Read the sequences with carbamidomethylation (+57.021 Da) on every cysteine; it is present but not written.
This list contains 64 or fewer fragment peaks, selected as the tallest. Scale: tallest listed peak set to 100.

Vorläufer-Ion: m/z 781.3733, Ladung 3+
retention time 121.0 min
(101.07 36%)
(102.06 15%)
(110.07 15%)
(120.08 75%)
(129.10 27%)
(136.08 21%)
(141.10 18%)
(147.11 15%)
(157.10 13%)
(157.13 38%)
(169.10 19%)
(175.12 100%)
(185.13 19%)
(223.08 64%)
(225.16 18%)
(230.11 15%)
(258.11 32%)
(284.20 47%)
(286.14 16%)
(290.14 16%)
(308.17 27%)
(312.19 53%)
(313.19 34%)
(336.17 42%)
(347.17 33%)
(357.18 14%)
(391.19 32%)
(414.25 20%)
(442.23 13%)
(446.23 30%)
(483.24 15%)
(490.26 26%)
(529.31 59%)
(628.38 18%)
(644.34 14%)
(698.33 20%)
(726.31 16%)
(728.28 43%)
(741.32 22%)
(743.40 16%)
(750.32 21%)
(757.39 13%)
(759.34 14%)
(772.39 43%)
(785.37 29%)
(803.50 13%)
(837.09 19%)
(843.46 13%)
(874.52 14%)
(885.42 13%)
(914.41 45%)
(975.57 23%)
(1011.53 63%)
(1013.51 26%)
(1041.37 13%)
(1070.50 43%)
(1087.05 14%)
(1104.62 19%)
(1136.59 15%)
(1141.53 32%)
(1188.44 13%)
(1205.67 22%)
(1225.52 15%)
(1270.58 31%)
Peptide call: ALQEMLAN(+0.98)TVEAGVESSQGGGHR - 90%
Calculated monoisotopic mass: 2341.0968 Da; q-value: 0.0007; From protein: Ryanodine receptor 1 (Ryr1, E9PZQ0); Residues: 78-100; Taxon: Mus musculus; Precursor neutral mass: 2341.098 Da
Assigned peaks:
101.07	Imm-Q
102.06	Imm-E
110.07	Imm-H
157.13	a2
175.12	y1
185.13	b2
258.11	EAG internal
286.14	GVE internal
357.18	VEAG internal
442.23	b4
483.24	y5
757.39	b7
785.37	y8
885.42	y18(2+)
914.41	y9
1070.50	y11
1141.53	y12
1270.58	y13

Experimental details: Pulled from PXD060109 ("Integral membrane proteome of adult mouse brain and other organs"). Taxonomy: Mus musculus. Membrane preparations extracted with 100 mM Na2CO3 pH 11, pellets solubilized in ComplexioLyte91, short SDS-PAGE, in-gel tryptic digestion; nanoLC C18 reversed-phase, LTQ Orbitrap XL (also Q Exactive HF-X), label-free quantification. Sample details: genotype: wild type; material: skeletal muscle; extract: integral membrane fraction (carbonate-extracted); time: adult. Protein digestion was performed with trypsin.